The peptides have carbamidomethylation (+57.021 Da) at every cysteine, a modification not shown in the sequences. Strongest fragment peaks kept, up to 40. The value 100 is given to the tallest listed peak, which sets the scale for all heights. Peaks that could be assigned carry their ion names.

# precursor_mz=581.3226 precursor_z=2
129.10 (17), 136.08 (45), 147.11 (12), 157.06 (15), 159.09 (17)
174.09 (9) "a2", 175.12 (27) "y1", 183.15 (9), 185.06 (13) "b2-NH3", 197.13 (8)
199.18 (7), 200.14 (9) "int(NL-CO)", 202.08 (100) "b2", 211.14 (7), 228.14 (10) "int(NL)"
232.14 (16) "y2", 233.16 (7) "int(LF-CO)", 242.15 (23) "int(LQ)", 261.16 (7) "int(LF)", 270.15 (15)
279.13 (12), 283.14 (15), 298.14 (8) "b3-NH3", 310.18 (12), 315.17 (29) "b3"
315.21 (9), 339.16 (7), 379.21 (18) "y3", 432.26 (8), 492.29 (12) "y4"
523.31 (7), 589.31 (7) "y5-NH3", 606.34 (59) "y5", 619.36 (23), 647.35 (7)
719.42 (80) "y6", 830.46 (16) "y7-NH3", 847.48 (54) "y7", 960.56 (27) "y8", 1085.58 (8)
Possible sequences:
1) SNLQINLFGR, very high
Elemental formula: C51H84N16O15
Precursor error: +0.4 ppm
Share of listed intensity explained: 67%
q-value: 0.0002
Protein: Uncharacterized protein (101738880, A0A8R2R959)
Location: 169-178
Precursor neutral mass: 1160.631 Da

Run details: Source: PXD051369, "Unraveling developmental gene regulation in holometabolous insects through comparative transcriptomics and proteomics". The sample under study is from Bombyx mori. Sample details: material: whole animal; time: egg, freshly laid (white); stage: egg. Protease used: trypsin. Run on Orbitrap Exploris 480, fragmented with HCD.